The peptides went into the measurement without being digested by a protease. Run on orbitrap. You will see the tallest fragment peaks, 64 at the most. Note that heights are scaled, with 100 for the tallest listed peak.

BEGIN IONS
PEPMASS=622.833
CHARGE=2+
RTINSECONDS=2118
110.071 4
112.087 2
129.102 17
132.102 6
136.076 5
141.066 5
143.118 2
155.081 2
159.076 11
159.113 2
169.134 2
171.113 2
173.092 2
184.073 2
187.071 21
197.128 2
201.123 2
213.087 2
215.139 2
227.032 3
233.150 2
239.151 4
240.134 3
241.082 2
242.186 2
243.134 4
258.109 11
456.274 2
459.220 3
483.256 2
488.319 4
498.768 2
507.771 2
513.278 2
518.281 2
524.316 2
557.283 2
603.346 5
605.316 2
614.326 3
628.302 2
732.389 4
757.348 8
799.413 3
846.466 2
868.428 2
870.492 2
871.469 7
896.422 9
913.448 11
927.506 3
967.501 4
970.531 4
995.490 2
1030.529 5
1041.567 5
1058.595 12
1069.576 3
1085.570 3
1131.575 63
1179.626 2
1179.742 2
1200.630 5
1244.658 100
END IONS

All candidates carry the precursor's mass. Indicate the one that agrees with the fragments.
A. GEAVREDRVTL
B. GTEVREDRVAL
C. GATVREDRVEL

Answer: A
The b and y ions that match come to 12 for A, 3 for B and 3 for C.

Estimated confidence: almost certain
Ion assignments:
- immonium R-NH3, 112.09
- y1, 132.10
- a2, 159.08
- b2, 187.07
- y2-H2O, 215.14
- y2, 233.15
- b3, 258.11
- y4, 488.32
- b5, 513.28
- b10 2+, 557.28
- y5, 603.35
- prec-NH3 2+, 614.33
- y6, 732.39
- b7, 757.35
- y7-NH3, 871.47
- b8-NH3, 896.42
- b8, 913.45
- y8-NH3, 970.53
- b9-NH3, 995.49
- y9-NH3, 1041.57
- y9, 1058.60
- prec, 1244.66